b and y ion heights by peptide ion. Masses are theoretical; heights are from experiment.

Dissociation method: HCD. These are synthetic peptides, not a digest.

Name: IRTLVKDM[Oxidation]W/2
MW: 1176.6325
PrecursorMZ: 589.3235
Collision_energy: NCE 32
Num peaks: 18
205.097 296 y1
270.192 130 b2
352.133 351 y2
356.247 19 b6(2+)
371.240 74 b3
413.761 592 b7(2+)
467.159 111 y3
484.324 222 b4
487.279 592 b8(2+)
532.781 37 y8(2+)
583.393 999 b5
595.254 314 y4
694.323 74 y5
711.488 999 b6
807.407 37 y6
826.515 962 b7
908.455 111 y7
973.550 74 b8

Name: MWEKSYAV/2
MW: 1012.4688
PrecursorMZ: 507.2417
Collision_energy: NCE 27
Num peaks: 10
118.086 460 y1
189.123 230 y2
318.127 400 b2
439.219 80 y4
441.721 130 y7(2+)
567.314 220 y5
696.356 999 y6
825.360 90 b6
882.436 929 y7
896.397 220 b7

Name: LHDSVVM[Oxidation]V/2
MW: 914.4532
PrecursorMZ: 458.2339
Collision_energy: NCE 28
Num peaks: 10
118.086 470 y1
251.150 170 b2
265.122 390 y2
326.177 60 b6(2+)
364.190 60 y3
366.177 60 b3
399.694 60 b7(2+)
453.209 90 b4
552.278 509 b5
651.346 999 b6

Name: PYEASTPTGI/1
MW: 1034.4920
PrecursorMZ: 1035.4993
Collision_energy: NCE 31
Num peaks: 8
261.123 490 b2
290.171 110 y3
387.224 999 y4
390.166 979 b3
461.203 799 b4
488.271 270 y5
548.235 180 b5
649.283 130 b6

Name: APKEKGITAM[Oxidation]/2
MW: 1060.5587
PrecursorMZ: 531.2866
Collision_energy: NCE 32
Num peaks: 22
166.053 999 y1
169.097 160 b2
237.090 370 y2
297.192 60 b3
338.138 130 y3
362.721 20 b7(2+)
413.245 170 b8(2+)
426.235 90 b4
447.242 160 y8(2+)
448.764 90 b9(2+)
451.222 20 y4
495.768 789 y9(2+)
508.244 30 y5
554.330 70 b5
611.351 50 b6
636.339 80 y6
724.435 220 b7
765.381 220 y7
825.483 300 b8
893.476 300 y8
896.520 270 b9
990.529 60 y9

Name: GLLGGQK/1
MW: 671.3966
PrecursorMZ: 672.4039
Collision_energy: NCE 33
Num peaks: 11
147.113 220 y1
171.113 180 b2
275.171 210 y2
284.197 180 b3
332.193 390 y3
341.218 110 b4
389.214 999 y4
398.240 90 b5
502.298 739 y5
526.298 90 b6
615.382 110 y6

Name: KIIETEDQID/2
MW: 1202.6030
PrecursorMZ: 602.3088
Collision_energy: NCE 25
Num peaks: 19
134.045 80 y1
242.186 30 b2
247.129 250 y2
355.270 150 b3
375.187 10 y3
415.219 50 b7(2+)
479.248 220 b8(2+)
484.313 110 b4
490.214 10 y4
535.790 120 b9(2+)
585.361 50 b5
619.257 10 y5
714.403 90 b6
720.305 20 y6
829.430 110 b7
849.347 30 y7
957.489 999 b8
962.431 10 y8
1070.573 40 b9

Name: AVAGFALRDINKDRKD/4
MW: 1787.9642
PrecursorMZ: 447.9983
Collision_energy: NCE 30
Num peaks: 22
171.113 270 b2
242.150 20 b3
331.185 40 y5(2+)
388.206 40 y6(2+)
418.241 90 y3
444.749 130 y7(2+)
446.240 20 b5
448.585 80 y11(3+)
497.607 170 y12(3+)
516.615 270 y13(3+)
517.277 160 b6
533.268 120 y4
540.294 999 y14(3+)
573.316 50 y15(3+)
580.313 60 y9(2+)
636.855 140 y10(2+)
661.363 90 y5
672.373 470 y11(2+)
745.907 220 y12(2+)
774.418 430 y13(2+)
775.406 200 y6
809.937 70 y14(2+)

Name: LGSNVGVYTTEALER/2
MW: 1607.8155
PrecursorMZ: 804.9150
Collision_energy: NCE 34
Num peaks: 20
171.113 90 b2
175.119 180 y1
258.145 50 b3
304.162 30 y2
372.188 110 b4
417.246 40 y3
471.256 100 b5
488.283 160 y4
528.278 20 b6
617.325 50 y5
627.346 10 b7
718.373 110 y6
819.421 230 y7
982.484 619 y8
1081.552 160 y9
1121.547 30 b11
1138.574 999 y10
1237.642 130 y11
1351.685 20 y12
1495.739 20 y14